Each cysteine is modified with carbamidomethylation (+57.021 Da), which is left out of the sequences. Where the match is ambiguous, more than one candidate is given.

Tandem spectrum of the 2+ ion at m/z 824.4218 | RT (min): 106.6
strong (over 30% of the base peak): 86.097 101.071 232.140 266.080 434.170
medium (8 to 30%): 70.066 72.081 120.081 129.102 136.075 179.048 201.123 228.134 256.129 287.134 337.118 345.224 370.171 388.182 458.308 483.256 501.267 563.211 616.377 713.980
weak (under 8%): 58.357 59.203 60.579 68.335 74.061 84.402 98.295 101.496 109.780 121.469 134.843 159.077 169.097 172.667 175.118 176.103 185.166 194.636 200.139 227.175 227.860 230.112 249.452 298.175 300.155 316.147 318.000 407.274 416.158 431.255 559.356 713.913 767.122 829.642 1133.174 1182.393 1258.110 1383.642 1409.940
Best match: TGQTLEESWGTLLGR
Confidence in the match: 0.99
Error: +1.6 ppm; Share of listed intensity explained: 35%; Protein match: Phosphoglycerate mutase (CNAG_01518, J9VTY0); Residues: 176-190; Protein's organism: Cryptococcus neoformans; Observed mass: 1646.829 Da
Assigned peaks:
175.118  y1 +R
232.140  y2 +G
345.224  y3 +L
458.308  y4 +L
559.356  y5 +T
616.377  y6 +G
159.077  b2 +TG
287.134  b3 +Q
388.182  b4 +T
501.267  b5 +L
370.171  b4-H2O
483.256  b5-H2O
74.061  a1
86.097  L/I immonium
101.071  Q immonium

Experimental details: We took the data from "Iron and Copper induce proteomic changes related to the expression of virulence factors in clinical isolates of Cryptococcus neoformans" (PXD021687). The material is from Cryptococcus neoformans VNI. Recorded for this sample: strain: clinical isolate 2807 (VNI); material: cytoplasmic protein extract of yeast cells; medium: minimal medium. Protease: trypsin. For these measurements the instrument was Q Exactive HF.